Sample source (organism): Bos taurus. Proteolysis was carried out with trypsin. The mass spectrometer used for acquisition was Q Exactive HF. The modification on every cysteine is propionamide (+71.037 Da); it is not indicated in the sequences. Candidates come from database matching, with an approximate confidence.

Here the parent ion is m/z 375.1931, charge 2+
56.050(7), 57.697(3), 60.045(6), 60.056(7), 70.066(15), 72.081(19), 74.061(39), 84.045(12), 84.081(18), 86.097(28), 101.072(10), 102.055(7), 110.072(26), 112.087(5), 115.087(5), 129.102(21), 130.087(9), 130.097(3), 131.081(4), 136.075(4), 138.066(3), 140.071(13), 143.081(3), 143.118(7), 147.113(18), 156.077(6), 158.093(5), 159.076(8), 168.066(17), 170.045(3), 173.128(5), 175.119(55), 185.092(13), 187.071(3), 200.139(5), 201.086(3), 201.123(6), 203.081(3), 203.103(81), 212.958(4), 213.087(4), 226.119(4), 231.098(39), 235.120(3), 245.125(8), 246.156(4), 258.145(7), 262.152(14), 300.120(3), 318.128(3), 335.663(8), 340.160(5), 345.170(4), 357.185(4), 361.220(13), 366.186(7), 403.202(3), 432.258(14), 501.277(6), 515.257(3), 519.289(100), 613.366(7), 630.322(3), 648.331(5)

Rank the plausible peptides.
TESAVSR (secure)

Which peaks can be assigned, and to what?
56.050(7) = ?, 57.697(3) = ?, 60.045(6) = Imm-S, 60.056(7) = ?, 70.066(15) = ?, 72.081(19) = Imm-V, 74.061(39) = a1+, 84.045(12) = Imm-E-H2O, 84.081(18) = ?, 86.097(28) = ?, 101.072(10) = ?, 102.055(7) = Imm-E, 110.072(26) = ?, 112.087(5) = Imm-R-NH3, 115.087(5) = ?, 129.102(21) = ?, 130.087(9) = ?, 130.097(3) = ?, 131.081(4) = SA-CO internal, 136.075(4) = ?, 138.066(3) = ?, 140.071(13) = ?, 143.081(3) = ?, 143.118(7) = ?, 147.113(18) = ?, 156.077(6) = ?, 158.093(5) = y1-NH3+, 159.076(8) = SA internal, 168.066(17) = ?, 170.045(3) = ?, 173.128(5) = ?, 175.119(55) = y1+, 185.092(13) = ?, 187.071(3) = ?, 200.139(5) = ?, 201.086(3) = ?, 201.123(6) = ?, 203.081(3) = ?, 203.103(81) = a2+, 212.958(4) = ?, 213.087(4) = b2-H2O+, 226.119(4) = ?, 231.098(39) = b2+, 235.120(3) = ?, 245.125(8) = y2-NH3+, 246.156(4) = ?, 258.145(7) = SAV internal, 262.152(14) = y2+, 300.120(3) = b3-H2O+, 318.128(3) = b3+, 335.663(8) = ?, 340.160(5) = ?, 345.170(4) = ?, 357.185(4) = ?, 361.220(13) = y3+, 366.186(7) = precursor-H2O++, 403.202(3) = ?, 432.258(14) = y4+, 501.277(6) = y5-H2O+, 515.257(3) = ?, 519.289(100) = y5+, 613.366(7) = ?, 630.322(3) = y6-H2O+, 648.331(5) = y6+

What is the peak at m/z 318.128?
The identity of the m/z 318.128 peak is b3+: the first 3 residues (TES), charge 1+.

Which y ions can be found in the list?
y1, y2, y3, y4, y5 and y6.

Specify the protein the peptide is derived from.
Isoleucine--tRNA ligase, cytoplasmic (IARS1, A0AAA9TK25), residues 834 to 840.